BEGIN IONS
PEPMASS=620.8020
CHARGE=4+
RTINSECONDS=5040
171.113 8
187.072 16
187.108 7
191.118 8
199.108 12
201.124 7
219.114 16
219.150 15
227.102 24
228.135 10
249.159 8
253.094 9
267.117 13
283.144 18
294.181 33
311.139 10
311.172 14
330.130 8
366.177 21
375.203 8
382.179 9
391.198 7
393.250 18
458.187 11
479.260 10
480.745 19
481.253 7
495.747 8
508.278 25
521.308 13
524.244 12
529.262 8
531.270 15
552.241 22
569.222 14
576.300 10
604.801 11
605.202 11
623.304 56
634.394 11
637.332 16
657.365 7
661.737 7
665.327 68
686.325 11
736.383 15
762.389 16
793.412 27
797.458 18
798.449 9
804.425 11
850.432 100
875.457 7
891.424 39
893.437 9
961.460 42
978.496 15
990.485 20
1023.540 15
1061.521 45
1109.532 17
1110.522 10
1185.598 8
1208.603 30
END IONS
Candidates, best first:
1. GELDHLPEVAFYMQGGIDDVFK [0.99]
Formula: C113H166N26O35S; Calculated mass: 2479.1730 Da; Explained intensity: 77%; Cleavages seen: 17 of 21; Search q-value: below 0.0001; Stretches of unproven order: G1-E2, L3-H5, F21-K22
Fragment assignments:
VA internal 171.11
b2 187.07
AF-CO internal 191.12
PE-CO internal 199.11
AF internal 219.11
PE internal 227.10
GGI internal 228.14
DH internal 253.09
FY-CO internal 283.14
y2 294.18
FY internal 311.14
DDV internal 330.13
LDH internal 366.18
AFY internal 382.18
y3 393.25
LDHL internal 479.26
y9-H2O^2 480.75
b9^2 495.75
y4 508.28
a5 524.24
b10^2 531.27
b5 552.24
b11^2 604.80
y5 623.30
a6 637.33
b6 665.33
b12^2 686.33
y6 736.38
b7 762.39
y7 793.41
y8 850.43
b8 891.42
y9-NH3 961.46
y9 978.50
b9 990.49
b10 1061.52
y10 1109.53
b11 1208.60

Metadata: The runs appear to be proteomic (1 µg total) injections of what may be sand samples, possibly extracted with acetic acid. They fall into two groups (e1 and e2) with three runs each. The protein sample was treated with trypsin for digestion. The fragmentation method was HCD.